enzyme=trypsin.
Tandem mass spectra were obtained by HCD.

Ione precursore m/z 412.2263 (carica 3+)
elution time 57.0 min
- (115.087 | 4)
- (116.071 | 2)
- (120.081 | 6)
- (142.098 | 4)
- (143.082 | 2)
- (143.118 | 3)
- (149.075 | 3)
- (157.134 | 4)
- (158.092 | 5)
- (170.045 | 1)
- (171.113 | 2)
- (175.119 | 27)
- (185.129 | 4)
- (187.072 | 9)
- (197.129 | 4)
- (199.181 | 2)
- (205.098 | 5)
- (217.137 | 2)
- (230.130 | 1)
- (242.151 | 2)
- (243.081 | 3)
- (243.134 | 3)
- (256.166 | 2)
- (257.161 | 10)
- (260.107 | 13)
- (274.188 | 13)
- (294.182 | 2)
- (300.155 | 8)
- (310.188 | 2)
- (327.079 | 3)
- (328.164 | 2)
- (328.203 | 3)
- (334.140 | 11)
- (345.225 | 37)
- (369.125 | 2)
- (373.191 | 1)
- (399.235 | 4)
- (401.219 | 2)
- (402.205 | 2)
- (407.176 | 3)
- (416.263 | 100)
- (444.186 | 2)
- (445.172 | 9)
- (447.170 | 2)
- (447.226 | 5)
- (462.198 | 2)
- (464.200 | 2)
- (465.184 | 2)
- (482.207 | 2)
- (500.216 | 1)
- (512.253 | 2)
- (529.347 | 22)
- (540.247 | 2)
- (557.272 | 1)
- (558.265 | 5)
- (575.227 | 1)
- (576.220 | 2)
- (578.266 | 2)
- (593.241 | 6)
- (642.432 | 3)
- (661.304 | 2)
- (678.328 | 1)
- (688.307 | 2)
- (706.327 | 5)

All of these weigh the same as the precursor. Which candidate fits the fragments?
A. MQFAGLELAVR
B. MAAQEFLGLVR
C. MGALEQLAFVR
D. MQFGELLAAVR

D, peptide MQFGELLAAVR.

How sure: 99%
Peaks accounted for:
AA-CO internal	115.087
immonium F	120.081
AA internal	143.082
AV-CO internal	143.118
LA-CO internal	157.134
y_1-NH3	158.092
AV internal	171.113
y_1	175.119
LA internal	185.129
GE internal	187.072
FG internal	205.098
AAV internal	242.151
b_2-NH3	243.081
EL internal	243.134
LAA internal	256.166
y_2-NH3	257.161
b_2	260.107
y_2	274.188
GEL internal	300.155
FGE internal	334.140
y_3	345.225
y_4-NH3	399.235
b_3	407.176
y_4	416.263
b_4-NH3	447.170
FGEL internal	447.226
QFGE internal	462.198
b_4	464.200
y_5	529.347
b_5-H2O	575.227
b_5-NH3	576.220
b_5	593.241
y_6	642.432
a_6	678.328
b_6	706.327